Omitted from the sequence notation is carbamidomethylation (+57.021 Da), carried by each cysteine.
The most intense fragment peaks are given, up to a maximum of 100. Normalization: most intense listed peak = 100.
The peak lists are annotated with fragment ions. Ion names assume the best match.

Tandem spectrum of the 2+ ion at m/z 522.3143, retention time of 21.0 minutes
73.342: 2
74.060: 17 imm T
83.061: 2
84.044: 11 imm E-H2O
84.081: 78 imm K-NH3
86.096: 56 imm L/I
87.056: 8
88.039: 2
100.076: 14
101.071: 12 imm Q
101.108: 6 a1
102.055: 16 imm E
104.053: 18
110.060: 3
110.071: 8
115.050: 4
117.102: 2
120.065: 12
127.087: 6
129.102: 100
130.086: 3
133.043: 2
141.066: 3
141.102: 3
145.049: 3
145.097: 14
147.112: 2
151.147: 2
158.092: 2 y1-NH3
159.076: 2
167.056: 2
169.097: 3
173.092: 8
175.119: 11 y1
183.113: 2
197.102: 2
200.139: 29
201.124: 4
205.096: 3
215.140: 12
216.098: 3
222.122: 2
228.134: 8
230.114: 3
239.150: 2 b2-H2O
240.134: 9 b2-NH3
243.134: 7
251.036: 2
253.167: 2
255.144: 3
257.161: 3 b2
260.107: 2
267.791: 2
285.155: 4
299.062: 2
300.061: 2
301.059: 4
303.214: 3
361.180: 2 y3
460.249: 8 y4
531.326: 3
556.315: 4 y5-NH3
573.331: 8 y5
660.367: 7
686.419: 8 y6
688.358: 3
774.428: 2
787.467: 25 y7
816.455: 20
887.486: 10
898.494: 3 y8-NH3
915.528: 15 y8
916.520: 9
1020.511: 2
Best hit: KQTLLVGER
ID confidence: 99%
Modified residues: none
Formula: C45H82N14O14
Error: +0.5 ppm
Matched intensity: 44%
Cleavages seen: 7 of 8
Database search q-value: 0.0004
Residues whose order the peaks leave open: G7-E8

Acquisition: Sample details: organism: Helicobacter pylori. Proteolysis was carried out with trypsin.